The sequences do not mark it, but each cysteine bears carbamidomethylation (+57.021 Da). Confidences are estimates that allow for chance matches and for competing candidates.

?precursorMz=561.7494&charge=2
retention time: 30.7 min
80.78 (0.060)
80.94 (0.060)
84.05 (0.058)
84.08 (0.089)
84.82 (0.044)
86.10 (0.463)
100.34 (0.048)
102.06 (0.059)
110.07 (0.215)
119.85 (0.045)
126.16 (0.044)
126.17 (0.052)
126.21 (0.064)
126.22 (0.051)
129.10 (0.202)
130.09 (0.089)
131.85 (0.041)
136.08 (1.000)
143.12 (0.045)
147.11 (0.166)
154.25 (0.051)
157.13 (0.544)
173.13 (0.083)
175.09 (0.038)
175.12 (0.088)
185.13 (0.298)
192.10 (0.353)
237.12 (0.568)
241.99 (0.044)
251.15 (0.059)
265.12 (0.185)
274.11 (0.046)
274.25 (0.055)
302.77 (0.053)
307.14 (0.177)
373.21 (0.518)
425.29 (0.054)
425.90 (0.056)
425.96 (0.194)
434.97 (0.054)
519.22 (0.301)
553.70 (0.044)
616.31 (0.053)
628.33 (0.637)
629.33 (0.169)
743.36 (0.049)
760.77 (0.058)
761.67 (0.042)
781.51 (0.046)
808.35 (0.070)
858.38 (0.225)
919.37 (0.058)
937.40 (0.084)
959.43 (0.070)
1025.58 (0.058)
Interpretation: YTDDPSAPEK
ID confidence: 99%
Elemental formula: C48H71N11O20 | Precursor mass error: -3.1 ppm | Bond coverage: 6 of 9 | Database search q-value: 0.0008 | Measured neutral mass: 1121.484 Da | Residues whose order the peaks leave open: P5-A7, P8-E9
Assignments:
84.05,E-H2O immonium
84.08,K-NH3 immonium
102.06,E immonium
129.10,y1-H2O
130.09,y1-NH3
136.08,Y immonium
147.11,y1
237.12,a2
265.12,b2
373.21,y3
628.33,y6
743.36,y7
858.38,y8
959.43,y9

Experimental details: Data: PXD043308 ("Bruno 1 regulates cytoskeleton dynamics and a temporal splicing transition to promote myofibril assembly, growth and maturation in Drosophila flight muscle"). Taxonomy: Drosophila melanogaster. Experimental condition: material: flight muscle. Peptides were generated by digestion with trypsin. Acquisition details: instrument Q Exactive HF, fragmentation HCD.